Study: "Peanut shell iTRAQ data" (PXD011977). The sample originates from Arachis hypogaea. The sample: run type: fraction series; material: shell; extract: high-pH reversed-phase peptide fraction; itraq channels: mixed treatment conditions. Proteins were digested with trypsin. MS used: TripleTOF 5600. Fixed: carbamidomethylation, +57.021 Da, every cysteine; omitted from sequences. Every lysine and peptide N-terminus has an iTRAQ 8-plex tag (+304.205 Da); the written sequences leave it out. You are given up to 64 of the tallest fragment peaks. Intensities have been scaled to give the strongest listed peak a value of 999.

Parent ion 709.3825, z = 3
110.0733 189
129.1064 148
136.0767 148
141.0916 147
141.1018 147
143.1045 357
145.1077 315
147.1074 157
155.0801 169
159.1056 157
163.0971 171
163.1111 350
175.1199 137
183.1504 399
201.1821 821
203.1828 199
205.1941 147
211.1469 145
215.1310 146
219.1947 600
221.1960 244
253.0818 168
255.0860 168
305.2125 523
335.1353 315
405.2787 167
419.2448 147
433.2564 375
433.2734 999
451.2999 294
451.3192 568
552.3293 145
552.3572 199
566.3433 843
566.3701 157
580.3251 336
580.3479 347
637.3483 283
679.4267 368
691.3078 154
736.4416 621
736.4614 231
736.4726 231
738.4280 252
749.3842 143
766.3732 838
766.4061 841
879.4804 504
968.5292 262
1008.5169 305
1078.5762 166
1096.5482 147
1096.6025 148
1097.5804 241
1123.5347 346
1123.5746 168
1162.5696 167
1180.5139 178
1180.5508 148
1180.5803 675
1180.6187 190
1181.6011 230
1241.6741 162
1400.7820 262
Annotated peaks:
ion	m/z
y1 +K	451.3192
y2 +D	566.3433
y3 +I	679.4267
y4 +G	736.4416
b1 +Q	433.2734
b2 +F	580.3479
b4 +GE	766.4061
b5 +I	879.4804
b6 +E	1008.5169
b7 +D	1123.5746
b8 +G	1180.5803
b4-NH3	749.3842
b8-H2O	1162.5696
a1	405.2787
intact tag	305.2125
Leading candidate: QFGEIEDGPLGIDK [0.99]
Calculated monoisotopic mass: 2125.1517 Da; Share of listed intensity explained: 38%; Protein: RRM domain-containing protein (Ahy_A07g031546, A0A445C4D6); Taxon: Arachis hypogaea; Residues whose order the peaks leave open: G3-E4, P9-L10